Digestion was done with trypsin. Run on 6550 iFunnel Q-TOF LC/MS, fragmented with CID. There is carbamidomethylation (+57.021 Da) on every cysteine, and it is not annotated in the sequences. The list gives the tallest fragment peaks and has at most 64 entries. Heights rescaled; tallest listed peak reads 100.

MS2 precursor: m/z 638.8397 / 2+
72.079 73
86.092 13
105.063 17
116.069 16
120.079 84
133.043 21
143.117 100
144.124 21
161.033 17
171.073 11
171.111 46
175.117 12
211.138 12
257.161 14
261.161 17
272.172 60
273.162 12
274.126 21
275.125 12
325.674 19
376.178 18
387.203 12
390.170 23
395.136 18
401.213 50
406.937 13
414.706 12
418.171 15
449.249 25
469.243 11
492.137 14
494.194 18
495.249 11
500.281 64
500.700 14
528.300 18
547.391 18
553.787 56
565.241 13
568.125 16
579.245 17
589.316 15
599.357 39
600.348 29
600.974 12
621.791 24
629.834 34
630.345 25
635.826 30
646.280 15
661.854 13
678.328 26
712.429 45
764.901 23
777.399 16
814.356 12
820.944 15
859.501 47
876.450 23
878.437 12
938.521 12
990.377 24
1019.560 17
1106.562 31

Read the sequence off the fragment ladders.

The neutral mass of the precursor (m/z 638.8397, 2+) is 1275.665 Da.

Reading the y ions from the C-terminus, with water plus a proton (19.018) as the start:
y1 175.117: +156.099 = R
y2 272.172: +97.055 = P
y3 401.213: +129.041 = E
y4 500.281: +99.068 = V
y5 599.357: +99.076 = V
y6 712.429: +113.072 = L/I
y7 859.501: +147.072 = F
y9 1106.562: +247.061 = a gap that fits C(+57.02) + S (order open)
Step from the final y ion to the whole peptide (MH+): 170.11 = a gap that fits A + V, or G + L/I (order open)

Reading the b ions from the N-terminus, with a proton (1.007) as the start:
b2 171.111: +170.104 = a gap that fits A + V, or G + L/I (order open)
b4 418.171: +247.060 = a gap that fits C(+57.02) + S (order open)
b5 565.241: +147.070 = F
b6 678.328: +113.087 = L/I
b7 777.399: +99.071 = V
b8 876.450: +99.051 = V
End of the b ladder to MH+ - H2O: 382.21 = a gap, not read here

Result: <gap 170.104><gap 247.060>FLVVEPR, incomplete where a mass is shown. L = Leu or Ile.

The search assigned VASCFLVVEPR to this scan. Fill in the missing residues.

170.104 = VA (calculated 170.106)
247.060 = SC(cam) (calculated 247.063)
Total: 1275.665 Da calculated, 1275.665 Da from the precursor.

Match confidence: 0.99
Ion assignments:
* 175.117 = y1
* 272.172 = y2
* 401.213 = y3
* 500.281 = y4
* 599.357 = y5
* 712.429 = y6
* 859.501 = y7
* 1106.562 = y9
* 553.787 = y9²⁺
* 589.316 = y10²⁺
* 171.111 = b2
* 418.171 = b4
* 565.241 = b5
* 678.328 = b6
* 777.399 = b7
* 876.450 = b8
* 143.117 = a2
* 629.834 = precursor-H2O²⁺
* 395.136 = int. SCF
* 72.079 = imm V
* 120.079 = imm F
* 133.043 = imm C(cam)